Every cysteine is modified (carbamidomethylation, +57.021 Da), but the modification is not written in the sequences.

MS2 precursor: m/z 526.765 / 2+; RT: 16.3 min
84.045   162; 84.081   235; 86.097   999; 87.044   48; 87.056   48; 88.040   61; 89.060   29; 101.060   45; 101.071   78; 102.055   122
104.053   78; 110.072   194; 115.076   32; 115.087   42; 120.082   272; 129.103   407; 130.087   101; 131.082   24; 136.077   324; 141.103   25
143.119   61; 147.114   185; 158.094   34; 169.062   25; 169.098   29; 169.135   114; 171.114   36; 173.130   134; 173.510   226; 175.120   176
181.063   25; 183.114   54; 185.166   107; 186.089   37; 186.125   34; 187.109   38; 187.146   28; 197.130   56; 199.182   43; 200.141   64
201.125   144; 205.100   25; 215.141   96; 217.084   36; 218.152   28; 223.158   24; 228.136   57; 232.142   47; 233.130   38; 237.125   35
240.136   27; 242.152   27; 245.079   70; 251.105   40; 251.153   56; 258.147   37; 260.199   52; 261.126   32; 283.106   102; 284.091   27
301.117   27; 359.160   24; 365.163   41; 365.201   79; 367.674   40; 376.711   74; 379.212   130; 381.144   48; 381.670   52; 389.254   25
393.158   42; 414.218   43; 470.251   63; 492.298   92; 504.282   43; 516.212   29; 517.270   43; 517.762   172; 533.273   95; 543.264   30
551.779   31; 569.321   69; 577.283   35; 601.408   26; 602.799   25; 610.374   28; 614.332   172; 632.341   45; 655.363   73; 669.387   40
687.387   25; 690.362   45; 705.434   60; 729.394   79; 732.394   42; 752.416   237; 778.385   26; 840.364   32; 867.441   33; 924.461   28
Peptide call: QGDPYIFGR
Chance of being right: 99%
Runners-up: none
Molecular formula: C48H69N13O14 | Theoretical neutral mass: 1051.5087 Da | Backbone bonds with an ion: 8 of 8 | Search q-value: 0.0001 | Species: Saccharomyces cerevisiae | Neutral mass: 1051.515 Da | Order not fixed by the main ion series: none
Peaks accounted for: imm L/I (86.097), imm Y (136.077), imm F (120.082), y6 (752.416), y1 (175.120), precursor-H2O++ (517.762), imm Q-NH3 (84.045), y3 (379.212), b3-H2O (283.106), y4 (492.298), a1 (101.071), y6++ (376.711), y5 (655.363), imm D (88.040), b4-NH3 (381.144), y2 (232.142), b2 (186.089), a2 (158.094), y7 (867.441), y8 (924.461), b3-NH3 (284.091), b3 (301.117), b2-NH3 (169.062)

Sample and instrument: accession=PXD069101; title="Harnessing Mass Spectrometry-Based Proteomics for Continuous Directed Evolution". Species of origin: Saccharomyces cerevisiae. Recorded for this sample: method: nano C18 LC, Orbitrap Fusion DDA, label-free. Protease: trypsin. Method used for fragmentation: HCD.